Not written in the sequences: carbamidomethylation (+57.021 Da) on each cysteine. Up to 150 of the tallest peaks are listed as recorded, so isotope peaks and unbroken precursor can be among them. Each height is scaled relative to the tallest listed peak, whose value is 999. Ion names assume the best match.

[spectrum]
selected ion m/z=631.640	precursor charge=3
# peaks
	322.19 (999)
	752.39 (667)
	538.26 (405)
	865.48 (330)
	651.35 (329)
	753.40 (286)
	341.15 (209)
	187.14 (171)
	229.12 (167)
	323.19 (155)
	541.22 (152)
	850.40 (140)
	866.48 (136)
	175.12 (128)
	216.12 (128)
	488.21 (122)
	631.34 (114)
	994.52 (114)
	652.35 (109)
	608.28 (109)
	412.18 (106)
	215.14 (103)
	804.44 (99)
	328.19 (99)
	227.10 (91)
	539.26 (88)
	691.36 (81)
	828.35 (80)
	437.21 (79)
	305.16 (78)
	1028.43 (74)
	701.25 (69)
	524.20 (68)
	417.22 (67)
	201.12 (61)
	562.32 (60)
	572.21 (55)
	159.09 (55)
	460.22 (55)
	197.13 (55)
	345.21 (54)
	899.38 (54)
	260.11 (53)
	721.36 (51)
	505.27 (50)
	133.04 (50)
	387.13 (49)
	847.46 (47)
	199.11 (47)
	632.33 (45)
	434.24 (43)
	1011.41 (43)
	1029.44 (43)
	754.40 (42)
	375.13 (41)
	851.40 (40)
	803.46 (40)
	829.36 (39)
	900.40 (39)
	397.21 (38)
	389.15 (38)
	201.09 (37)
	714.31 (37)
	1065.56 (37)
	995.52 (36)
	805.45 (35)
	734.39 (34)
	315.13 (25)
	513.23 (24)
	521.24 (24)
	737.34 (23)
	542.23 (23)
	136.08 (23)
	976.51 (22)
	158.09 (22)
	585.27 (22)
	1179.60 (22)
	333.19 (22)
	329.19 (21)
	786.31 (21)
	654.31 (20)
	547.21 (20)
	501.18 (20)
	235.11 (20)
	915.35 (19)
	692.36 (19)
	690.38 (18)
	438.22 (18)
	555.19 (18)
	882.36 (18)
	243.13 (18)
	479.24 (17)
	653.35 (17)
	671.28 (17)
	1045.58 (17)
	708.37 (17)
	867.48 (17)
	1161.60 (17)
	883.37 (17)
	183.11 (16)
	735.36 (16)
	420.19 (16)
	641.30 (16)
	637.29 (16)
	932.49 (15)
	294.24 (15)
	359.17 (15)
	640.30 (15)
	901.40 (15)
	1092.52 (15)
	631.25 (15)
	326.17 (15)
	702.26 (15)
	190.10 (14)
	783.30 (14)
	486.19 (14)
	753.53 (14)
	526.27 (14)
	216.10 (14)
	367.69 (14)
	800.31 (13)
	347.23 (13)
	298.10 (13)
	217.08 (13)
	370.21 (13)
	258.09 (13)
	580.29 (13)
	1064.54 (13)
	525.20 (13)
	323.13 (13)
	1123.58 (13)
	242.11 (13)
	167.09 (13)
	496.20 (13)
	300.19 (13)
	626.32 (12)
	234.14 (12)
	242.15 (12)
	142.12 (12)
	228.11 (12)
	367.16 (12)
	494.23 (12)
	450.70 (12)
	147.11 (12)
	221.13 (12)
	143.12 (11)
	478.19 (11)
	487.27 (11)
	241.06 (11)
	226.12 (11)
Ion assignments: immonium C(cam) = 133.04, y(1)-NH3+ = 158.09, y(1)+ = 175.12, int. IT-CO = 187.14, int. IT-H2O = 197.13, int. PE-CO = 199.11, int. AE = 201.09, a(2)+ = 201.12, int. IT = 215.14, int. TD = 217.08, int. PE = 227.10, int. PE isotope = 228.11, b(2)+ = 229.12, int. EI = 243.13, int. CP = 258.09, int. VC = 260.11, a(3)+ = 300.19, y(2)-NH3+ = 305.16, int. ENA = 315.13, y(2)+ = 322.19, int. PEN-H2O = 323.13, y(2)+ isotope = 323.19, b(3)+ = 328.19, b(3)+ isotope = 329.19, int. PEN = 341.15, y(6)-H2O++ = 367.69, int. DVC = 375.13, int. CPE = 387.13, int. PENA = 412.18, y(3)-NH3+ = 420.19, y(3)+ = 437.21, y(3)+ isotope = 438.22, a(4)+ = 460.22, b(4)+ = 488.21, int. CPEN = 501.18, y(4)-NH3+ = 521.24, y(4)+ = 538.26, y(4)+ isotope = 539.26, int. PENAE = 541.22, int. PENAE isotope = 542.23, b(5)+ = 585.27, y(5)+ = 651.35, y(5)+ isotope = 652.35, y(5)+ 2nd isotope = 653.35, int. PENAEI = 654.31, b(6)+ = 714.31, y(6)-H2O+ = 734.39, y(6)-NH3+ = 735.36, y(6)+ = 752.39, y(6)+ isotope = 753.40, y(6)+ 2nd isotope = 754.40, b(7)+ = 828.35, b(7)+ isotope = 829.36, y(7)-H2O+ = 847.46, y(7)+ = 865.48, y(7)+ isotope = 866.48, y(7)+ 2nd isotope = 867.48, b(8)-NH3+ = 882.36, b(8)-NH3+ isotope = 883.37, b(8)+ = 899.38, b(8)+ isotope = 900.40, b(8)+ 2nd isotope = 901.40, y(8)-H2O+ = 976.51, y(8)+ = 994.52, y(8)+ isotope = 995.52, b(9)-NH3+ = 1011.41, b(9)+ = 1028.43, b(9)+ isotope = 1029.44, y(9)+ = 1065.56, y(10)-H2O+ = 1161.60, y(10)+ = 1179.60
Possible peptides:
* IDVCPENAEITLTDFR [near certain, 99%]
Calculated mass: 1891.8986 Da; Explained intensity: 74%; Bonds covered: 14 of 15; Precursor neutral mass: 1891.898 Da; Stretches of unproven order: I1-D2

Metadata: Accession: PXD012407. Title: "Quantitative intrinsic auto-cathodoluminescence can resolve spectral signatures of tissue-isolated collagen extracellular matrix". Tandem mass spectra were obtained on Q Exactive.